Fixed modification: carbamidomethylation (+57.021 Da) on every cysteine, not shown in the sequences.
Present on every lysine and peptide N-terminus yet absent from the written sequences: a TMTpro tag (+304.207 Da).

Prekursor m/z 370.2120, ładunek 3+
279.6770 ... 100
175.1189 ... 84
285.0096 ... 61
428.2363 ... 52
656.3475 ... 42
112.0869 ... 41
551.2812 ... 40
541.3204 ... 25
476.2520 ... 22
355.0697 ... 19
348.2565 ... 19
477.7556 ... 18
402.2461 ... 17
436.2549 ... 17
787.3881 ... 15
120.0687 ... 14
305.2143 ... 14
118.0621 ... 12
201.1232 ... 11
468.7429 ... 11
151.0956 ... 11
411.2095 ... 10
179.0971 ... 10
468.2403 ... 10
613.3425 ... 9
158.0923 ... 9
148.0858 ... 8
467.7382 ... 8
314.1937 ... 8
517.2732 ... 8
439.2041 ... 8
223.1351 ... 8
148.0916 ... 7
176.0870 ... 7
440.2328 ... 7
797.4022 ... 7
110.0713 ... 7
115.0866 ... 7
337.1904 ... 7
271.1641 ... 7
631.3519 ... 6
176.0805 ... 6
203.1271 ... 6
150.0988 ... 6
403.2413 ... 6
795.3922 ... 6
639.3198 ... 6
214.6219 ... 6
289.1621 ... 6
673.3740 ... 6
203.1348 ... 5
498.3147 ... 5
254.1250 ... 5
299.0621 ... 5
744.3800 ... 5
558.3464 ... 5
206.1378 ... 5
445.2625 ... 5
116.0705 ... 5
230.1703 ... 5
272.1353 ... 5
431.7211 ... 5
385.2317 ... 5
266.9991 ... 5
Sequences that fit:
- MDGLGRR: likely, 65%
- MDLGGRR: long shot, 15%
Two adjacent residues could be the other way round.
Precursor neutral mass: 1107.614 Da
Fragment assignments for the first candidate: y(1) = 175.12; y(5) = 558.35; y(5)++ = 279.68; y(6) = 673.37; y(6)++ = 337.19; b(1) = 436.25; b(2) = 551.28; y(1)-NH3 = 158.09; y(2)-NH3 = 314.19; y(5)-NH3 = 541.32; y(5)-NH3++ = 271.16; y(6)-NH3 = 656.35; imm. R-NH3 = 112.09; tag ion = 305.21

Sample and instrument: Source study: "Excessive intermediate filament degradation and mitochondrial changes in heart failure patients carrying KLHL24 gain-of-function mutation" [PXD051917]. Origin (species): Homo sapiens. Digestion protease: trypsin. MS/MS on Orbitrap Exploris 480, fragmentation by HCD.